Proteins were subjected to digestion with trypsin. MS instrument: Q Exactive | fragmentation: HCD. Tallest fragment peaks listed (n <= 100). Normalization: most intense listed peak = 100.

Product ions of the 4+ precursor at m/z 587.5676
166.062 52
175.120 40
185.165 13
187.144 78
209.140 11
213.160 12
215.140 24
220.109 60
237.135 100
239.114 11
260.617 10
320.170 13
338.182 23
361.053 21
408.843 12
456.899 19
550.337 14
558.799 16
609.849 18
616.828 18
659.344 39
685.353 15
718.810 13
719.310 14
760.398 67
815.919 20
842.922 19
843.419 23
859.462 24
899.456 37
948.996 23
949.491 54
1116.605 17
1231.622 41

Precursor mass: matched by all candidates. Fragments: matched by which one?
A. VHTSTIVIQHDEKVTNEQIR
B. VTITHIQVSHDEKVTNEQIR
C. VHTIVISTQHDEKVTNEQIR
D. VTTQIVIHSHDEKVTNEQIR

Answer: C

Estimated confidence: 0.99
Ions assigned:
  175.12 y1
  185.17 int. IV-CO
  187.14 int. TI-CO
  209.14 a2
  213.16 int. IV
  215.14 int. TI
  237.14 b2
  239.11 int. HT
  320.17 b3-H2O
  338.18 b3
  456.90 y11(3+)
  550.34 b5
  558.80 y9(2+)
  659.34 y5
  760.40 y6
  842.92 y14(2+)
  843.42 y14(2+) isotope
  859.46 y7
  899.46 y15(2+)
  949.00 y16(2+)
  1116.61 b10
  1231.62 b11